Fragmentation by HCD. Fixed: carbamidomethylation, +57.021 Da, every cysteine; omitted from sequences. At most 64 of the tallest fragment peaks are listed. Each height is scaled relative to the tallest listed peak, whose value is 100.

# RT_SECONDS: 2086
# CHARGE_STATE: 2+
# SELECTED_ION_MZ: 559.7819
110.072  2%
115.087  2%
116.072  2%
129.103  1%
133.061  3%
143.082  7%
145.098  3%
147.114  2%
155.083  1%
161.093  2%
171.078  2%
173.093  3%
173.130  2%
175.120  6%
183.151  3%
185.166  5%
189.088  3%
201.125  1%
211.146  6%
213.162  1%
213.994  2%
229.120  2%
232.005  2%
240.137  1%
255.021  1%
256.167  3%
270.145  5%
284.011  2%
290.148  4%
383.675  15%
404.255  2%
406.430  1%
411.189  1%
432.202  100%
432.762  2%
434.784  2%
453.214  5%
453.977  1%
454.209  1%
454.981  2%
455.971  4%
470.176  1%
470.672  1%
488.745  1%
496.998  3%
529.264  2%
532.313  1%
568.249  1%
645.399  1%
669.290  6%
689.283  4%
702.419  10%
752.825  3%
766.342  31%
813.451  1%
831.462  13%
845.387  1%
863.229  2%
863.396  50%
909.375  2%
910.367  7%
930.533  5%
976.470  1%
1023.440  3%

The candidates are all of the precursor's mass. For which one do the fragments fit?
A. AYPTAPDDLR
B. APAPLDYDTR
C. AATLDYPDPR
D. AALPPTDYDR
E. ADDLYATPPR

Select D (AALPPTDYDR).

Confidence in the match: very high, 99%
Fragment matches: [(175.120, "y1 +R"), (290.148, "y2 +D"), (453.214, "y3 +Y"), (669.290, "y5 +TD"), (766.342, "y6 +P"), (383.675, "y6²⁺"), (863.396, "y7 +P"), (432.202, "y7²⁺"), (488.745, "y8²⁺ +L"), (143.082, "b2 +AA"), (256.167, "b3 +L"), (845.387, "y7-H2O"), (115.087, "a2"), (183.151, "int. LP-CO"), (211.146, "int. LP"), (411.189, "int. PPTD"), (689.283, "int. PPTDYD")]